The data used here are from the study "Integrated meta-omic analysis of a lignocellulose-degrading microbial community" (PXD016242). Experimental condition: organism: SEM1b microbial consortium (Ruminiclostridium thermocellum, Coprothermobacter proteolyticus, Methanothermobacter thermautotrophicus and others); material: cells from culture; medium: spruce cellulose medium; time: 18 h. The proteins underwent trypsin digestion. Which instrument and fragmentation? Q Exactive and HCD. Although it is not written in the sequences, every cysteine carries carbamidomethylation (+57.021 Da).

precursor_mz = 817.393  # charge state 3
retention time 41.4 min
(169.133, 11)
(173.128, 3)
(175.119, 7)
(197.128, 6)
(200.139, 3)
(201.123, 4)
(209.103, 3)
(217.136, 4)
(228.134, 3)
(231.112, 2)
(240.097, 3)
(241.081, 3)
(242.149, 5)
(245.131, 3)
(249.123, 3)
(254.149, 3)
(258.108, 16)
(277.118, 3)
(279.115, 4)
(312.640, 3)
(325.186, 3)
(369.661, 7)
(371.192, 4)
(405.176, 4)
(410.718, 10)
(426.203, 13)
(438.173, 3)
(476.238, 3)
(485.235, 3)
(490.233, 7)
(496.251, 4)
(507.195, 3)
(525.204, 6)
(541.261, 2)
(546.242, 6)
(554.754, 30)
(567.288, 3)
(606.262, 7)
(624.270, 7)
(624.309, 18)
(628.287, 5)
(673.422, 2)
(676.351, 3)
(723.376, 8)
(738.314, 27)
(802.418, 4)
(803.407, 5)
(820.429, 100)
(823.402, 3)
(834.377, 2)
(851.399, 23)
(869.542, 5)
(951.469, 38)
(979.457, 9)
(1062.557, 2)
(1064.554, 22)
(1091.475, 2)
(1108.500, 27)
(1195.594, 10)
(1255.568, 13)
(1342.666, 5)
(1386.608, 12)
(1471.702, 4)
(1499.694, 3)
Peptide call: HADNSVNIQEFMIMPVGASSFR
Estimated probability: 99%
Modifications: none
Calculated mass: 2449.1518 Da
Intensity explained: 95%
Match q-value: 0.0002
Protein: Enolase (eno, A3DBQ5)
Residues: 158-179
Observed mass: 2449.157 Da
Order not shown by the fragments: H1-A2, D3-N4, S19-F21
Fragment annotation: y8 (820.429), y9 (951.469), b10++ (554.754), b10 (1108.500), b7 (738.314), b8 (851.399), y10 (1064.554), y6 (624.309), internal-QE (258.108), b11 (1255.568), b8++ (426.203), b12 (1386.608), internal-PV-CO (169.133), y11 (1195.594), y8++ (410.718), b9 (979.457), y7 (723.376), b6-H2O (606.262), b6 (624.270), y1 (175.119), b7++ (369.661), b9++ (490.233), b5 (525.204), b10-NH3++ (546.242), internal-PV (197.128), b11++ (628.287), y12 (1342.666), y8-NH3 (803.407), internal-IQ (242.149), internal-MI-CO (217.136), internal-IQE (371.192), y13 (1471.702), internal-FM (279.115), internal-QEF (405.176), y8-H2O (802.418), y4 (496.251), b13 (1499.694), internal-PVG (254.149), internal-NI (228.134), b2 (209.103), b6++ (312.640), a8 (823.402), internal-NI-CO (200.139), internal-EF (277.118), y5 (567.288), b5-H2O (507.195), internal-NIQE (485.235), b4 (438.173), y9++ (476.238), internal-PVGA (325.186), internal-MI (245.131), internal-EF-CO (249.123), internal-QE-H2O (240.097), b10-NH3 (1091.475), b8-NH3 (834.377)